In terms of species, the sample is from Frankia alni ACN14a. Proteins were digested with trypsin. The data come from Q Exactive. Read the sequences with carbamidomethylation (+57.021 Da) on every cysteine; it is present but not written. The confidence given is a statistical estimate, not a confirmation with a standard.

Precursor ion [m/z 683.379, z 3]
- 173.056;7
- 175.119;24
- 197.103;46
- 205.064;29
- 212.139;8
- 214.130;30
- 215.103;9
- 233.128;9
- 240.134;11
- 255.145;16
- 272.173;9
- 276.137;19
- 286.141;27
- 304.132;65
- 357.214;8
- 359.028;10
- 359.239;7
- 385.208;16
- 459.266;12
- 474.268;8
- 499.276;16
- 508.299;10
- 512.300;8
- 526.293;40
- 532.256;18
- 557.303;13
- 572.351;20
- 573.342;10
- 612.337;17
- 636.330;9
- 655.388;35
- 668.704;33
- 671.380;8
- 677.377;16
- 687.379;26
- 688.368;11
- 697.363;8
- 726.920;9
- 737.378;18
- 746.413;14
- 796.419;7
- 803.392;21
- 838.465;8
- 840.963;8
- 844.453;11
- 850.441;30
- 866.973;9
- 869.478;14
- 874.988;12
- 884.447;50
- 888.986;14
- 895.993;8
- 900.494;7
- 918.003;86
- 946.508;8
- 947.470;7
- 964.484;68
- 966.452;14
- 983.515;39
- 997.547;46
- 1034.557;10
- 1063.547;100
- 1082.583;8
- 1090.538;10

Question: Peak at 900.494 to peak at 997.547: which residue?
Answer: The match is proline (P): gap 97.053, residue mass 97.053.

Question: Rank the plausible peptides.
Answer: GRPGPMTVVRPPFVPSTPR
Conf.: 99%

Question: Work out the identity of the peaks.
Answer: 175.119 -> y1+, 197.103 -> b2-NH3+, 214.130 -> b2+, 233.128 -> b5++, 255.145 -> y2-NH3+, 272.173 -> y2+, 499.276 -> y9++, 526.293 -> b10++, 557.303 -> y5+, 612.337 -> y17+++, 677.377 -> p-H2O+++, 688.368 -> b13-NH3++, 726.920 -> y13++, 746.413 -> b14++, 796.419 -> b8+, 838.465 -> b16++, 840.963 -> y15++, 869.478 -> y16++, 888.986 -> b17++, 900.494 -> y8+, 918.003 -> y17++, 997.547 -> y9+, 1034.557 -> b10-NH3+
Further peaks fit a co-eluting peptide: VDAVVFTSSSTVR (2+, m/z 684.36): 215.103 -> b2+, 286.141 -> b3+, 385.208 -> b4+, 636.330 -> y6+, 737.378 -> y7+, 884.447 -> y8+, 983.515 -> y9+, 1082.583 -> y10+